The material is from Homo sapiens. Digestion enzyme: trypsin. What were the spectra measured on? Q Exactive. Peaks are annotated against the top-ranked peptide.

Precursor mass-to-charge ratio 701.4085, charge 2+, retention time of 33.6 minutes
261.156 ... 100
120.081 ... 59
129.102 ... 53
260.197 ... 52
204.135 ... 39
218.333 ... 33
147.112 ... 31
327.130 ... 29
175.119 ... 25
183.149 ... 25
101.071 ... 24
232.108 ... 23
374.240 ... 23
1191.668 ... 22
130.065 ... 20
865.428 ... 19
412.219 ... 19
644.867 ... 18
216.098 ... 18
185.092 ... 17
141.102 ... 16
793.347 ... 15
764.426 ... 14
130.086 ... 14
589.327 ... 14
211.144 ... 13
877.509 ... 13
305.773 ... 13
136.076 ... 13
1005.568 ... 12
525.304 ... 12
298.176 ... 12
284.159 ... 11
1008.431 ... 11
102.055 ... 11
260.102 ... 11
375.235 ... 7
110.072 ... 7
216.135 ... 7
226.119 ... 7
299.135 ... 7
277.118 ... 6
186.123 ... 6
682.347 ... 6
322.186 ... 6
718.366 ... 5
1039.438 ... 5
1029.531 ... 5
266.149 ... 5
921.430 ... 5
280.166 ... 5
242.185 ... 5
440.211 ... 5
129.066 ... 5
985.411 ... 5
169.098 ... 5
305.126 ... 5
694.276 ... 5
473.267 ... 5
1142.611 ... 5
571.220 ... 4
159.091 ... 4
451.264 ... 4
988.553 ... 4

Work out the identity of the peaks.
y1	147.11
y2	260.20
y6	764.43
y7	877.51
y8	1005.57
y10	1191.67
y11^2+	644.87
b2	211.14
b3	298.18
b5	525.30
b10	1142.61
y1-H2O	129.10
y1-NH3	130.09
y2-H2O	242.19
y8-NH3	988.55
b3-H2O	280.17
a2	183.15
internal-PSV-H2O	266.15
internal-PSV	284.16
internal-PSVQ	412.22
immonium Q	101.07
immonium F	120.08

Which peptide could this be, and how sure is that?
IPSVQINFKDLK (prob. 99%)

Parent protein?
Apolipoprotein B-100 (APOB, P04114), residues 2626 to 2637.

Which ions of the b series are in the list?
b2, b3, b5 and b10.

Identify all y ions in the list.
y1, y2, y6, y7, y8, y10 and y11.